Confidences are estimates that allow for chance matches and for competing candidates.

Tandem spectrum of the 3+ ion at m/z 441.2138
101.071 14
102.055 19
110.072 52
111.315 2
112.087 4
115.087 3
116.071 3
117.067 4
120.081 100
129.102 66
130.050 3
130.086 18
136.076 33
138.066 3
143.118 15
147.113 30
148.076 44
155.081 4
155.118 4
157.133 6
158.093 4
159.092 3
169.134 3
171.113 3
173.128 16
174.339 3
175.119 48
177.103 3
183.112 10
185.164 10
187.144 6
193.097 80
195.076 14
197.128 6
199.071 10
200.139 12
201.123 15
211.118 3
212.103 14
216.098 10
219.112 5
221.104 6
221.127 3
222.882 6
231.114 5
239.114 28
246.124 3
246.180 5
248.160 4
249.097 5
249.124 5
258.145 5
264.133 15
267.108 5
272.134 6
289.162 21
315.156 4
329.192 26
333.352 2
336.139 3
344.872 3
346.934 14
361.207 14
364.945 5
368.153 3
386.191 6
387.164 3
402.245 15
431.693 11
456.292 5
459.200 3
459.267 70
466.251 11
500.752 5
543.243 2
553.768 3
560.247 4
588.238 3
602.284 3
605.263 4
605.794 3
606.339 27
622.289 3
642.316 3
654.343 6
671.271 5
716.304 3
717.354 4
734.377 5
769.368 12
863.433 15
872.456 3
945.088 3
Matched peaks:
175.12: y1
289.16: y2
402.25: y3
459.27: y4
606.34: y5
863.43: y7
500.75: y8^2
459.20: b3
588.24: b4
716.30: b5
158.09: y1-NH3
272.13: y2-NH3
193.10: a1
560.25: a4
143.12: internal GL-CO
171.11: internal GL
211.12: internal TH-CO
221.10: internal TH-H2O
239.11: internal TH
249.10: internal HE-H2O
267.11: internal HE
101.07: imm Q
102.06: imm E
110.07: imm H
112.09: imm R-NH3
120.08: imm F
136.08: imm Y
Likeliest peptide: (cam)-YTHEQFGLNR, probability 65%
Precursor neutral mass: 1320.620 Da

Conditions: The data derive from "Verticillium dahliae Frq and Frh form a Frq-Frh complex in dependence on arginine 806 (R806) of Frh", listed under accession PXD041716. The sample originates from Verticillium dahliae JR2. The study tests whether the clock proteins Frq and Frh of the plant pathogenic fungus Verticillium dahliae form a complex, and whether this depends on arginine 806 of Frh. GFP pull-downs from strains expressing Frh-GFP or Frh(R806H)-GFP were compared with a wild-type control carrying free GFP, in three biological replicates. The sample: strain: JR2; material: mycelium; medium: simulated xylem medium; time: 2 days; extract: GFP pull-down eluate. The peptides come from proteins digested with trypsin. Spectra from Q Exactive HF. The peak lists were processed by MaxQuant, which moves fragments of known charge to their 1+ m/z.